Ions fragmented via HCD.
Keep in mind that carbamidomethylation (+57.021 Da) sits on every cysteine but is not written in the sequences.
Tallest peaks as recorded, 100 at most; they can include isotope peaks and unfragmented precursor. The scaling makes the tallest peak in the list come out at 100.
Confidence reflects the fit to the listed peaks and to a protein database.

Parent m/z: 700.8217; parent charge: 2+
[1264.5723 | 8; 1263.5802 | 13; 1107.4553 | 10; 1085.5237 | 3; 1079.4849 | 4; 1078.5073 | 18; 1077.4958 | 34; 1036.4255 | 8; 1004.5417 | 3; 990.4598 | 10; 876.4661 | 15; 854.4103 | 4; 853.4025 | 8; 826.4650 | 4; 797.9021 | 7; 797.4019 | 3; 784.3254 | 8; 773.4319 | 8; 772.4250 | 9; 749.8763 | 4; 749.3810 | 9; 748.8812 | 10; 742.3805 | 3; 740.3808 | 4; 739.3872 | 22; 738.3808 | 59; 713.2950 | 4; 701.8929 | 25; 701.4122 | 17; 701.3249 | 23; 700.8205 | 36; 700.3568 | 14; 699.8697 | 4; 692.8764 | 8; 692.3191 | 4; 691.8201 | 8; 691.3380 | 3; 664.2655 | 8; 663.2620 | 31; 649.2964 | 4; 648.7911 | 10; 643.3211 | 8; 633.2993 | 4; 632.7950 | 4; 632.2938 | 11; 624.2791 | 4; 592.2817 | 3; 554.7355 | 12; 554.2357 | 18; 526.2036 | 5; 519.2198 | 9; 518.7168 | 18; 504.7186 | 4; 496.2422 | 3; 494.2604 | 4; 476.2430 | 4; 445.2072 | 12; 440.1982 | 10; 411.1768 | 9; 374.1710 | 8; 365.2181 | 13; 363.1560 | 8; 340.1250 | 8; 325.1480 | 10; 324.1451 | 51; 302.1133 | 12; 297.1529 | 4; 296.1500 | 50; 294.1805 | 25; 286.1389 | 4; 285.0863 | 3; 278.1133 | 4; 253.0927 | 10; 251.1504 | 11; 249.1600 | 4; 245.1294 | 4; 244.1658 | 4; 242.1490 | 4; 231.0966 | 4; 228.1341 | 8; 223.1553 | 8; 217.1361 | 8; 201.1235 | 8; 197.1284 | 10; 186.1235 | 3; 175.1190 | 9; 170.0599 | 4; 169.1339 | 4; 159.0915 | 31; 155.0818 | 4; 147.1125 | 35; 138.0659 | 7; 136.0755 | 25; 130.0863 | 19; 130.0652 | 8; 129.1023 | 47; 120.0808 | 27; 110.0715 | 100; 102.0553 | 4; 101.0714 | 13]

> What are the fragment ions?
y1 +K 147.11 | y2 +F 294.18 | y3 +A 365.22 | y4 +E 494.26 | y6 +PF 738.38 | y7 +D 853.40 | y8 +H 990.46 | y9 +S 1077.50 | y10 +W 1263.58 | y10 2+ 632.29 | b2 +HW 324.15 | b3 +S 411.18 | b5 +HD 663.26 | b8 +PFE 1036.43 | b8 2+ 518.72 | b9 +A 1107.46 | b9 2+ 554.24 | y1-H2O 129.10 | y1-NH3 130.09 | a2 296.15 | p-H2O 2+ 691.82 | p 2+ 700.82 | internal PF 245.13 | internal HD 253.09 | internal SHD 340.13 | internal PFE 374.17 | internal PFEA 445.21 | internal WSHD 526.20 | E immonium 102.06 | H immonium 110.07 | F immonium 120.08 | W immonium 159.09 | a2 iso1 297.15 | b2 iso1 325.15 | b8 2+ iso1 519.22 | b9 2+ iso1 554.74 | y10 2+ iso1 632.80 | y10 2+ iso2 633.30 | b5 iso1 664.27 | p-H2O 2+ iso1 692.32 | p 2+ iso1 701.32 | y6 iso1 739.39 | y7 iso1 854.41 | y9 iso1 1078.51

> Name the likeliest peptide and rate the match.
HWSHDPFEAFK (very high, 99%)

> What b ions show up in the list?
b2, b3, b5, b8 and b9.

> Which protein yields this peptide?
Aminoacylase-1 (ACY1, Q03154), residues 90 to 100.

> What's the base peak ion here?
m/z 110.0715: H immonium, the immonium ion of histidine.

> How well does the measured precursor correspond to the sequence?
With a calculated m/z of 700.8227, the error comes to -1.5 ppm.